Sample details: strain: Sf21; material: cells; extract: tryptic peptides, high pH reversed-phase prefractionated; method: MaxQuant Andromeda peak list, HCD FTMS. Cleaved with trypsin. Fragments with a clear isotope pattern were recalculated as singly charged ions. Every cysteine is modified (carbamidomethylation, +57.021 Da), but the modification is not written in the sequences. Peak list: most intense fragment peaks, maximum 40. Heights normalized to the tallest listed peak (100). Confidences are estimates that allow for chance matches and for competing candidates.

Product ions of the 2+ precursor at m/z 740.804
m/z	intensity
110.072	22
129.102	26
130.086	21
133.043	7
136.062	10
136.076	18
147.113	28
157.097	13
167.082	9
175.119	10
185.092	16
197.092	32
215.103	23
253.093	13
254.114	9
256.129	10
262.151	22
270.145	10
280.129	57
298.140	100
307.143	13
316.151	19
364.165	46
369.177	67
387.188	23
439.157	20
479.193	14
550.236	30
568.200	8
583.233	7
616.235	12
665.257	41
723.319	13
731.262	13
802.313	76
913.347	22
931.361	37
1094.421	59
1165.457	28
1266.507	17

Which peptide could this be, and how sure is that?
[+42.0106]-ATTAYEHDADGCK (0.99)

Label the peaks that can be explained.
[(110.07, "H immonium"), (129.10, "y1-H2O"), (130.09, "y1-NH3"), (133.04, "C(cam) immonium"), (136.08, "Y immonium"), (147.11, "y1"), (197.09, "b2-H2O"), (215.10, "b2"), (253.09, "int. HD"), (298.14, "b3-H2O"), (307.14, "y2"), (316.15, "b3"), (364.17, "y3"), (369.18, "b4-H2O"), (387.19, "b4"), (439.16, "int. HDAD"), (479.19, "y4"), (583.23, "y10++"), (665.26, "y6"), (802.31, "y7"), (913.35, "y8-H2O"), (1094.42, "y9"), (1165.46, "y10"), (1266.51, "y11")]

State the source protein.
Partner of Y14 and mago (SFRICE_007003, A0A2H1WK89, Spodoptera frugiperda), residues 2 to 14; it is shared, with other genes numbering 1.

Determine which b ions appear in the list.
b2, b3 and b4.